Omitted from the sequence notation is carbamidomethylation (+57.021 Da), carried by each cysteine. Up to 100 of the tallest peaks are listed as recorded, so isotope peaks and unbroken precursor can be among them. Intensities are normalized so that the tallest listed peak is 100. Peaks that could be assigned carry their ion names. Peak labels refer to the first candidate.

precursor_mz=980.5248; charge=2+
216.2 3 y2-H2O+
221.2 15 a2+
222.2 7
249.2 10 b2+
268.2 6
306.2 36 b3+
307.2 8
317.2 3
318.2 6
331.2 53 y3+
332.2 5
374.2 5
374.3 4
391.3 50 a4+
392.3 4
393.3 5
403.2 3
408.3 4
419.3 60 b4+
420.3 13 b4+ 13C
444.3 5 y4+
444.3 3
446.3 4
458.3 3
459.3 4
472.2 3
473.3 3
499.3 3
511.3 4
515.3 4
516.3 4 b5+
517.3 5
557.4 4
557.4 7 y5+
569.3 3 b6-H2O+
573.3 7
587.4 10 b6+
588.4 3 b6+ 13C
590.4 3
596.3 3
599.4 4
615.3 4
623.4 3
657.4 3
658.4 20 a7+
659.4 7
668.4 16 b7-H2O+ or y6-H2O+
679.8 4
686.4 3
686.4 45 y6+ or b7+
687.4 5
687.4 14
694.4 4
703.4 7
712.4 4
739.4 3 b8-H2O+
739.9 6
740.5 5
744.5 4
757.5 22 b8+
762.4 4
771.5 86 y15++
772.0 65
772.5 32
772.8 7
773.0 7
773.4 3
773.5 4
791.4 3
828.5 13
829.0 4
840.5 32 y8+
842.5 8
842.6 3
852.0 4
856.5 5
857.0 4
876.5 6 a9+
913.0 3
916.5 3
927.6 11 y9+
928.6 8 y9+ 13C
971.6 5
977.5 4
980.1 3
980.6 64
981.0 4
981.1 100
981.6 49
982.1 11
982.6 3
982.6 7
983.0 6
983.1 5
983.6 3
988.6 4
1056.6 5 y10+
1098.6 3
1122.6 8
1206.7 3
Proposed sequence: TFGLPAVAFESPGELLPSK
Probability correct: 99%
Mods: none
Molecular formula: C92H142N20O27
Precursor error: -0.1 ppm
Explained intensity: 45%
Bonds covered: 12 of 18
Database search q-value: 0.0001
Measured neutral mass: 1959.035 Da
Order not shown by the fragments: T1-F2, V7-A8, P12-E14, P17-K19

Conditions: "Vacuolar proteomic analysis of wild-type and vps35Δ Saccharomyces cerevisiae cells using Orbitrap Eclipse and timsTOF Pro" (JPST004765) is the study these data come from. Organism of origin: Saccharomyces cerevisiae. Conditions of this sample: strain: BY4741; material: isolated vacuoles; genotype: vps35 deletion; time: stationary phase. Digestion of the proteins employed trypsin. Fragment masses are of low resolution, good to about 0.5 m/z.